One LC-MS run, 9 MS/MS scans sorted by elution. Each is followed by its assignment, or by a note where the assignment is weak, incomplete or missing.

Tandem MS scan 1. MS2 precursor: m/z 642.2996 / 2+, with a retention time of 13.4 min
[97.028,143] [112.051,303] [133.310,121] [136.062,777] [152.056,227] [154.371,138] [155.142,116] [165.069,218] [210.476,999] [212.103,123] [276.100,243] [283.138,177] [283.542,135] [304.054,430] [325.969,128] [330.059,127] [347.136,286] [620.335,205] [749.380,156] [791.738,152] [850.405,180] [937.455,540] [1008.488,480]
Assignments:
620.335	y(6)+
749.380	y(7)+ +E
937.455	y(9)+ +ST
1008.488	y(10)+ +A
276.100	b(2)+ +M(+15.99)Q
347.136	b(3)+ +A
212.103	b(2)-CH4SO+
283.138	b(3)-CH4SO+
Proposed peptide: M(+15.99)QASTEASVSTR, 90%
Explained intensity: 35%; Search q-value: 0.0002

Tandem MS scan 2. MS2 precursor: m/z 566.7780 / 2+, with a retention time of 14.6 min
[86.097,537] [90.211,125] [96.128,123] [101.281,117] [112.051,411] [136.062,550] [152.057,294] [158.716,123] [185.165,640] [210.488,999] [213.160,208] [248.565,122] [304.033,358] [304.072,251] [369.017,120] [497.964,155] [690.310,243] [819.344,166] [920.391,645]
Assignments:
690.310	y(6)+
819.344	y(7)+ +E
920.391	y(8)+ +T
213.160	b(2)+ +LV
185.165	a(2)+
86.097	immonium L/I
Proposed peptide: LVTEDEAAER, 90%
Explained intensity: 39%; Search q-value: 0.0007

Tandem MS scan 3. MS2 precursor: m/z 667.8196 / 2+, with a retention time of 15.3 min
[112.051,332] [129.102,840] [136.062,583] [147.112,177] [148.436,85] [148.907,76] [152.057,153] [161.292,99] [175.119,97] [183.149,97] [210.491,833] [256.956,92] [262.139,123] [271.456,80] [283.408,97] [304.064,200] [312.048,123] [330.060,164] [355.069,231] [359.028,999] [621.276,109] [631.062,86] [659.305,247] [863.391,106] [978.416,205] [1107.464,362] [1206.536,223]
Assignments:
147.112	y(1)+ +K
262.139	y(2)+ +D
621.276	y(5)+ +TEE
863.391	y(7)+ +EL
978.416	y(8)+ +D
1107.464	y(9)+ +E
1206.536	y(10)+ +V
129.102	y(1)-H2O+
659.305	p-NH3++
Proposed peptide: KVEDELTEEDK, 99%
Explained intensity: 35%; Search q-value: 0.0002

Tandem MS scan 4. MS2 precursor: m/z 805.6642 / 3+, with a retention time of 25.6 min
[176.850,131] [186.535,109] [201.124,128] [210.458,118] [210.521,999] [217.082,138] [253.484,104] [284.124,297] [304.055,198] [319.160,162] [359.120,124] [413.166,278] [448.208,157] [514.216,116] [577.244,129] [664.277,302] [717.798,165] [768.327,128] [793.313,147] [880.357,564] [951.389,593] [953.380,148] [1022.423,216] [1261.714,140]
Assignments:
319.160	y(3)+ +GDK
448.208	y(4)+ +E
577.244	y(5)+ +E
664.277	y(6)+ +S
793.313	y(7)+ +E
951.389	y(9)+ +AS
1022.423	y(10)+ +A
717.798	y(14)++
768.327	y(15)++ +T
880.357	b(9)+
359.120	b(4)-H2O+
201.124	TV internal
217.082	SE internal
284.124	PAD internal
413.166	PADE internal
Proposed peptide: DSSSSESTVTPADEAASESEEGDK, 90%
Explained intensity: 63%; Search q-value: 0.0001

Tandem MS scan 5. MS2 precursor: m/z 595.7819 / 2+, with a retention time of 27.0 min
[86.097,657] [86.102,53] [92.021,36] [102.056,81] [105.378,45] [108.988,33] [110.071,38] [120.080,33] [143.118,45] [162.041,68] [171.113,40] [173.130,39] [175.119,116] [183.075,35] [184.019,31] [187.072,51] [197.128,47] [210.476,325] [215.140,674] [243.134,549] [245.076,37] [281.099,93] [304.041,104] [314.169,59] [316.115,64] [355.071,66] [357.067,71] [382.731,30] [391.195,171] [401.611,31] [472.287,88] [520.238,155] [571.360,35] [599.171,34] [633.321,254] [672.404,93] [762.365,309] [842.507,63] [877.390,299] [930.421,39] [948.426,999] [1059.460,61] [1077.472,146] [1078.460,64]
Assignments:
175.119	y(1)+ +R
391.195	y(3)+ +SE
520.238	y(4)+ +E
633.321	y(5)+ +L
762.365	y(6)+ +E
877.390	y(7)+ +D
948.426	y(8)+ +A
1077.472	y(9)+ +E
243.134	b(2)+ +LE
314.169	b(3)+ +A
930.421	y(8)-H2O+
1059.460	y(9)-H2O+
215.140	a(2)+
187.072	AD internal
245.076	DE internal
316.115	EAD internal
86.097	immonium L/I
102.056	immonium E
Proposed peptide: LEADELESER, 99%
Explained intensity: 74%; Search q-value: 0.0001

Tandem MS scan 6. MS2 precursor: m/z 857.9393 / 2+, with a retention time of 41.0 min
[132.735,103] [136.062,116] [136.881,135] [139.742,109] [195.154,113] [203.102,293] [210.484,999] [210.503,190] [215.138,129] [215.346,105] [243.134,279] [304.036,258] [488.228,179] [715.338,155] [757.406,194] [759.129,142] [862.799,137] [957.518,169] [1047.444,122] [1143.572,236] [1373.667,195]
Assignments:
488.228	y(4)+
757.406	y(7)+ +VAV
957.518	y(9)+ +SI
1143.572	y(11)+ +GE
1373.667	y(13)+ +TE
243.134	b(2)+ +EL
215.138	a(2)+
Proposed peptide: ELVTEGESIVAVHGM(+15.99)K, 90%
Explained intensity: 32%; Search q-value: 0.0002

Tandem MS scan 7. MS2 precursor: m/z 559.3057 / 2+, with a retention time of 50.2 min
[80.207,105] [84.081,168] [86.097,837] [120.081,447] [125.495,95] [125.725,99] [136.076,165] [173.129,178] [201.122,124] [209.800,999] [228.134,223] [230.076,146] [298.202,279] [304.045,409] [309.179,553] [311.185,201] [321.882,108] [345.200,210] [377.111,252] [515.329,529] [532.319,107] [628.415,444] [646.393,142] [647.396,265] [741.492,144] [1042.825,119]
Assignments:
515.329	y(5)+
628.415	y(6)+ +I
741.492	y(7)+ +L
230.076	b(3)+ +DGG
377.111	b(4)+ +M(+15.99)
228.134	VAG internal
86.097	immonium L/I
Proposed peptide: DGGM(+15.99)LILVAGR, 90%
Explained intensity: 35%; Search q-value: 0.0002

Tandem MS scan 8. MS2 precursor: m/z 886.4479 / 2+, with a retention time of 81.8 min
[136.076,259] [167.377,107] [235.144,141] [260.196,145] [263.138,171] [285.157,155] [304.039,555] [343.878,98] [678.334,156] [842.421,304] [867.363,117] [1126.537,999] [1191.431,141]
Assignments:
260.196	y(2)+ +LK
678.334	y(6)+
1126.537	y(10)+
263.138	b(2)+ +VY
235.144	a(2)+
285.157	IGN internal
136.076	immonium Y
Proposed peptide: VYIGNVPFGFSSEDLK, 90%
Explained intensity: 61%; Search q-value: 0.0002

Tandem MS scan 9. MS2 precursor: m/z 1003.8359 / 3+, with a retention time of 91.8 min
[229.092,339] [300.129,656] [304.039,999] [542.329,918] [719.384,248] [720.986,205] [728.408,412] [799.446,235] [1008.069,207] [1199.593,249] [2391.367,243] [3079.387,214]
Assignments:
542.329	y(5)+
728.408	y(6)+ +W
799.446	y(7)+ +A
229.092	b(2)+ +NN
300.129	b(3)+ +A
Proposed peptide: NNAIVGNIGHFDNEVDM(+15.99)AGLLAWPGIQK, 60%; alternatively something unlisted, 40%

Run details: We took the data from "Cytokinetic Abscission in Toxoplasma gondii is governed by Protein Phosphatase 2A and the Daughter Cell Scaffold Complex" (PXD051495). Sample from Toxoplasma gondii. The study characterizes a predicted protein phosphatase 2A complex (PP2A-2) and Daughter Cell Scaffold proteins needed for cytokinetic abscission in Toxoplasma gondii tachyzoites. Co-immunoprecipitation of epitope-tagged PP2A-A2 (myc) and PP2A-C2 (Ty) from conditional knockdown strains, with the parental DiCre strain as control, was analysed by mass spectrometry to find interacting partners, in one biological replicate; the soluble input fraction was also analysed. The proteins underwent trypsin digestion. The experiment used Q Exactive HF as its mass spectrometer.